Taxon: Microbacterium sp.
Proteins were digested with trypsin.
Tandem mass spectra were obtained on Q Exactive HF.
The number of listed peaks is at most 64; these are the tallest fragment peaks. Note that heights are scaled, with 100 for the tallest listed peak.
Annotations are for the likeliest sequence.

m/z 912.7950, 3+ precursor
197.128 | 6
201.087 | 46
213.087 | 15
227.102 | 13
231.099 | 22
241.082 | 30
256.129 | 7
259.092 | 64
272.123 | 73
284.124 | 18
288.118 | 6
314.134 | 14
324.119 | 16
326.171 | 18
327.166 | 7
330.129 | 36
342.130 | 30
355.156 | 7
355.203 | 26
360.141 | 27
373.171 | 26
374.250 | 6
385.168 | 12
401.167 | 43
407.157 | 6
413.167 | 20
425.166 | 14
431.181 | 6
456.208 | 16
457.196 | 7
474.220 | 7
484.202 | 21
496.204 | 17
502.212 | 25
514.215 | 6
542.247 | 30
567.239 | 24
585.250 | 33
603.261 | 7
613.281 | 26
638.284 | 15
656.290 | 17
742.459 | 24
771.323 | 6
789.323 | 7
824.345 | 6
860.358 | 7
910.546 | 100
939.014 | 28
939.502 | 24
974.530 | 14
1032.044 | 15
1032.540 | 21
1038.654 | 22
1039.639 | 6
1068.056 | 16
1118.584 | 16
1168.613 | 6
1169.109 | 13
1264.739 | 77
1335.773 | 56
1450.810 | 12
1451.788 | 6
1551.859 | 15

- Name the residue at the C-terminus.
  Arginine (R).

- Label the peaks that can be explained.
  [(374.250, "y3"), (742.459, "y7"), (910.546, "y9"), (1038.654, "y10"), (1264.739, "y12"), (1335.773, "y13"), (1450.810, "y14"), (1551.859, "y15"), (939.014, "y18^2+"), (974.530, "y19^2+"), (1032.044, "y20^2+"), (1168.613, "y23^2+"), (272.123, "b3"), (401.167, "b4"), (502.212, "b5"), (603.261, "b6"), (789.323, "b8"), (860.358, "b9"), (484.202, "b5-H2O"), (585.250, "b6-H2O"), (656.290, "b7-H2O"), (771.323, "b8-H2O"), (373.171, "a4"), (474.220, "a5"), (197.128, "int(PV)"), (201.087, "int(AE)"), (213.087, "int(ET-H2O)"), (227.102, "int(PE)"), (231.099, "int(ET)"), (241.082, "int(EE-H2O)"), (259.092, "int(EE)"), (284.124, "int(DAP)"), (288.118, "int(TAD)"), (326.171, "int(PVE)"), (330.129, "int(AEE)"), (342.130, "int(EET-H2O)"), (360.141, "int(EET)"), (413.167, "int(DAPE)"), (431.181, "int(AEET)"), (542.247, "int(PVETD)"), (613.281, "int(PVETDA)"), (1032.540, "y20^2+ isotope"), (1169.109, "y23^2+ isotope")]

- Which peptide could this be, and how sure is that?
  AAEETTADAPVETDAPEKPAPLSAAKR
Match confidence: very high
Other candidates: none